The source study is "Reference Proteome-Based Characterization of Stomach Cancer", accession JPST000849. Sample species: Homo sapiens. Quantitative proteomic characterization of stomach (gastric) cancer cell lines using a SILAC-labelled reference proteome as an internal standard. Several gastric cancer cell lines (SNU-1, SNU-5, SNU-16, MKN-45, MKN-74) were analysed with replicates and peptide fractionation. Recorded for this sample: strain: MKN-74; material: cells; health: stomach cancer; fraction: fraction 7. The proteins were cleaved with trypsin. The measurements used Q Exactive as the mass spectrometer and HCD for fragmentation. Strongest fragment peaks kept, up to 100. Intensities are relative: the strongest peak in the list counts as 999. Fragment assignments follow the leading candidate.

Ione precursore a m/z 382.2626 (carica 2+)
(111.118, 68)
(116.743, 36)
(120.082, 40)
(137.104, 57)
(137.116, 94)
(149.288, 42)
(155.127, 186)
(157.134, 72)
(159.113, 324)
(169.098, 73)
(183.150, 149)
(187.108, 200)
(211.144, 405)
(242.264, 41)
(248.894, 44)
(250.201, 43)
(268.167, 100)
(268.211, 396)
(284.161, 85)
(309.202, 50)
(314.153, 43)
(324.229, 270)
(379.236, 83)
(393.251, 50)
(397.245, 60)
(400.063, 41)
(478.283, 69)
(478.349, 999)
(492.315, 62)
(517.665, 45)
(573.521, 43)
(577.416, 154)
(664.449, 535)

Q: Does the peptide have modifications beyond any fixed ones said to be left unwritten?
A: Yes, a heavy SILAC label on K7.

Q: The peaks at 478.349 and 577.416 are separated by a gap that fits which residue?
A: The peaks are 99.067 apart, matching valine (V) with residue mass 99.068.

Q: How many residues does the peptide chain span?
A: Length: 7 residues.

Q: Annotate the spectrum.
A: [(137.116, "y1-H2O"), (155.127, "y1"), (159.113, "a2"), (169.098, "b2-H2O"), (183.150, "PL-CO internal"), (187.108, "b2"), (211.144, "PL internal"), (250.201, "y2-H2O"), (268.167, "b3-H2O"), (268.211, "y2"), (284.161, "SVP internal"), (324.229, "PLL internal"), (397.245, "SVPL internal"), (478.349, "y4"), (577.416, "y5"), (664.449, "y6")]

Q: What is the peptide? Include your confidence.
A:
- VSVPLLK[Label:13C(6)15N(2)] (99%)